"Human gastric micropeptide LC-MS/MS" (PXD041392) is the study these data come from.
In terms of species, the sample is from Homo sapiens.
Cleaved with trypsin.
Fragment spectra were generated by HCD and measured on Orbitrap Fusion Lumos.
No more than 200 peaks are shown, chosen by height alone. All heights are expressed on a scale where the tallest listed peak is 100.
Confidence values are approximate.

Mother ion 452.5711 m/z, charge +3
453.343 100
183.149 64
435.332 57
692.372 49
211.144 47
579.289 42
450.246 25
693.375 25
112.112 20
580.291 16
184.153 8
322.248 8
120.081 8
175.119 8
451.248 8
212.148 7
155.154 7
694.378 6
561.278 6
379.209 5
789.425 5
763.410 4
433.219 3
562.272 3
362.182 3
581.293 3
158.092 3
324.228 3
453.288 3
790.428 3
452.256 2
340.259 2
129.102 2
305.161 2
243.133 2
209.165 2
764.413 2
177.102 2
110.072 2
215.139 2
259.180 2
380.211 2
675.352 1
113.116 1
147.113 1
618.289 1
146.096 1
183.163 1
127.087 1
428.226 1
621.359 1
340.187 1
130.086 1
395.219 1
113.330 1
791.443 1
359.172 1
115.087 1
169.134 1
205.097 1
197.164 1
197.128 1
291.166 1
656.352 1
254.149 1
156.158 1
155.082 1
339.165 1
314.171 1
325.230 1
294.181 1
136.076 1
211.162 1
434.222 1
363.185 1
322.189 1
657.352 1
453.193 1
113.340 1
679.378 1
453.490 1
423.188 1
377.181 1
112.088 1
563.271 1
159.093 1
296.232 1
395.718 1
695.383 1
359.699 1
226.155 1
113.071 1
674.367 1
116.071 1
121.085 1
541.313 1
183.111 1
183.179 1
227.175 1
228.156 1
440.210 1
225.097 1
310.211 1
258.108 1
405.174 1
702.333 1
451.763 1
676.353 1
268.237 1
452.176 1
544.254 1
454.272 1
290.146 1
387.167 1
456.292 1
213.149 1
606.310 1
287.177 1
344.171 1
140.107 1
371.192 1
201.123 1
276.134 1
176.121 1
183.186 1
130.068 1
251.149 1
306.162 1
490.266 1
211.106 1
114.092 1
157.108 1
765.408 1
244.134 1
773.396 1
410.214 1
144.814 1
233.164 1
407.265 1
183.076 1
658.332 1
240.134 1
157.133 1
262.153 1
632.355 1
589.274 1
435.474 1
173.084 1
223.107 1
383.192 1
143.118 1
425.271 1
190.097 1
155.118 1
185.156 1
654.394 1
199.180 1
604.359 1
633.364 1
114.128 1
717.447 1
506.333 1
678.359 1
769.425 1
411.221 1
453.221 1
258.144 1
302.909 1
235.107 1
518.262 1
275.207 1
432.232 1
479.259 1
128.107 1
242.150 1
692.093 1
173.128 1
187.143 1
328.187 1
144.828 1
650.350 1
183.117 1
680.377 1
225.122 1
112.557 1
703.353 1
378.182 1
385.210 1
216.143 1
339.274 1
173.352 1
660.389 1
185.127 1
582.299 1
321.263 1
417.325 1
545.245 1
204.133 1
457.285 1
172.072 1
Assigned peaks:
- 147.113: y1 +K
- 204.133: y2 +G
- 291.166: y3 +S
- 428.226: y4 +H
- 541.313: y5 +L
- 654.394: y6 +L
- 769.425: y7 +D
- 385.210: y7²⁺
- 140.107: b1 +[Delta:H(2)C(2)]-I
- 254.149: b2 +N
- 383.192: b3 +E
- 440.210: b4 +G
- 129.102: y1-H2O
- 130.086: y1-NH3
- 410.214: y4-H2O
- 262.153: y5-H2O²⁺
- 423.188: b4-NH3
- 112.112: a1
- 226.155: a2
- 110.072: Imm-H
- 120.081: Imm-F
- 113.116: a1 13C
- 121.085: Imm-F 13C
Proposed peptide: [Delta:H(2)C(2)]-INEGFDLLHSGK (doubtful)